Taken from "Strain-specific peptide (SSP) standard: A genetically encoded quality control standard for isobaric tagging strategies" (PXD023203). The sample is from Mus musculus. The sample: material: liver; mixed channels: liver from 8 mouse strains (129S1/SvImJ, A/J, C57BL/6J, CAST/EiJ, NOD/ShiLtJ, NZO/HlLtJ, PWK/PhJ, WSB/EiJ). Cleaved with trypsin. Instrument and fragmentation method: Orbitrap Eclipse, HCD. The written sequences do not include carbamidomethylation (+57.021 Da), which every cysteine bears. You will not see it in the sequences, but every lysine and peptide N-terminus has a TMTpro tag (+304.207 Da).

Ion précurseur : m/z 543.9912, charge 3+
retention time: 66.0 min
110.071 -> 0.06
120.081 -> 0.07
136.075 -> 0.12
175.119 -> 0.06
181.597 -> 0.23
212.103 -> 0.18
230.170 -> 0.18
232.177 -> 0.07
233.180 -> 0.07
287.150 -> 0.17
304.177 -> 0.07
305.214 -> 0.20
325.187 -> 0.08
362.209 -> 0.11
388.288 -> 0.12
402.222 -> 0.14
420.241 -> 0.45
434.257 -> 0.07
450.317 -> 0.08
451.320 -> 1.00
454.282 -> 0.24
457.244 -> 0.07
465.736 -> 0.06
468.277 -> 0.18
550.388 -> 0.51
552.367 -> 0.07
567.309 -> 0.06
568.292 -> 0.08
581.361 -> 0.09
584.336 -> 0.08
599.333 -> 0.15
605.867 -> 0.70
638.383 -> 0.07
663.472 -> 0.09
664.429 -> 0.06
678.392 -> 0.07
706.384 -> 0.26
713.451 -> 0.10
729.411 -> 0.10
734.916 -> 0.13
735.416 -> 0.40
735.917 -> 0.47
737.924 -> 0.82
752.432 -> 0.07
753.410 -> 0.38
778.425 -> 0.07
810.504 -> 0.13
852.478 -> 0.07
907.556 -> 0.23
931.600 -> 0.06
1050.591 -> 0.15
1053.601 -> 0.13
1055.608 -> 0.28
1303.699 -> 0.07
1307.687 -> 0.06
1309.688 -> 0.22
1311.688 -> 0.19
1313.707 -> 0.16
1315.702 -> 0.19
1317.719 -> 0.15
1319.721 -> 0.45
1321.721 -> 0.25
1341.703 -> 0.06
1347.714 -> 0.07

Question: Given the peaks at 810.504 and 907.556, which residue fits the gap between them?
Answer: Taking the difference yields 97.052, in agreement with proline (P), residue mass 97.053.

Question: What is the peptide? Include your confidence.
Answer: DFRPPYVK 0.99

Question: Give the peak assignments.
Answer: 120.081: imm. F, 136.075: imm. Y, 305.214: tag ion, 362.209: b3^2, 402.222: b4-NH3^2, 420.241: b1, 451.320: y1, 454.282: y5^2, 457.244: int. PPYV, 550.388: y2, 567.309: b2, 605.867: y7^2, 706.384: b3-NH3, 713.451: y3, 810.504: y4, 907.556: y5

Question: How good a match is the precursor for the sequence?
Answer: Theory gives m/z 543.9918; the error is then -1.1 ppm.

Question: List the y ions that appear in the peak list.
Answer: y1, y2, y3, y4, y5 and y7.

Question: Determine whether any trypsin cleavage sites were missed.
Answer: No, none.